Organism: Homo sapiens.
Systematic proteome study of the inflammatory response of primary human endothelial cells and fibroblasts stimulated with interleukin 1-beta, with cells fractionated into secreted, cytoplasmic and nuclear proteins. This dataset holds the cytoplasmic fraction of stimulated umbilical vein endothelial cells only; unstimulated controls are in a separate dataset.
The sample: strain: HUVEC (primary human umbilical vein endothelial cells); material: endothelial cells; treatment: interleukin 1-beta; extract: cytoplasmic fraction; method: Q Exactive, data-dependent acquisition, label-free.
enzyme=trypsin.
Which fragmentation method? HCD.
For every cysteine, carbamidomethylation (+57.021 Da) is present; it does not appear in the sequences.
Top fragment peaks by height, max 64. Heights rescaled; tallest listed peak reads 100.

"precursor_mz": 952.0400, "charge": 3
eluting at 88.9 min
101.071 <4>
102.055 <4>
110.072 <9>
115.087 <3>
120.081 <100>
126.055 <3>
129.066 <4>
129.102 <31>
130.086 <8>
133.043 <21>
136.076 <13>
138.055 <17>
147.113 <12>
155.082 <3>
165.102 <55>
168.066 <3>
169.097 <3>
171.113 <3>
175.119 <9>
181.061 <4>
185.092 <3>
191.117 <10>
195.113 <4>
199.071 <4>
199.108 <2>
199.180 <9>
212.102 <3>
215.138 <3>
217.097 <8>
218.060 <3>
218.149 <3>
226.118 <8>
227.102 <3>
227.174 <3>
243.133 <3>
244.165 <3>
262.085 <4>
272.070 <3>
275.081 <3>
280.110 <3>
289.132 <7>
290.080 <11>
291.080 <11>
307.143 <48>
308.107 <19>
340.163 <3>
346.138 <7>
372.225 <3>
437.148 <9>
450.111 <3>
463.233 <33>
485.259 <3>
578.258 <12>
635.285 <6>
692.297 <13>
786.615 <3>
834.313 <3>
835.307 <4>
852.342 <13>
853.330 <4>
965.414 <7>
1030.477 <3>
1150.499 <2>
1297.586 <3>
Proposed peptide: FCECDNFNCDRSNGLICGGN[Deamidated]GVCK (90%)
Chemical formula: C112H172N36O42S5 | Monoisotopic mass: 2853.1033 Da | Intensity explained: 63% | Cleavages seen: 10 of 23
Peaks accounted for:
120.081,imm F
307.143,y2
463.233,y4
129.102,y1-H2O
133.043,imm C(cam)
308.107,b2
692.297,y7
852.342,y8
147.113,y1
578.258,y5
290.080,CE internal
199.180,LI-CO internal
437.148,b3
130.086,y1-NH3
289.132,y2-H2O
965.414,y9
635.285,y6
262.085,CE-CO internal
102.055,imm E
835.307,y8-NH3
272.070,CE-H2O internal
450.111,CEC internal
280.110,a2
227.174,LI internal
275.081,NC internal
218.060,CG internal
171.113,GL internal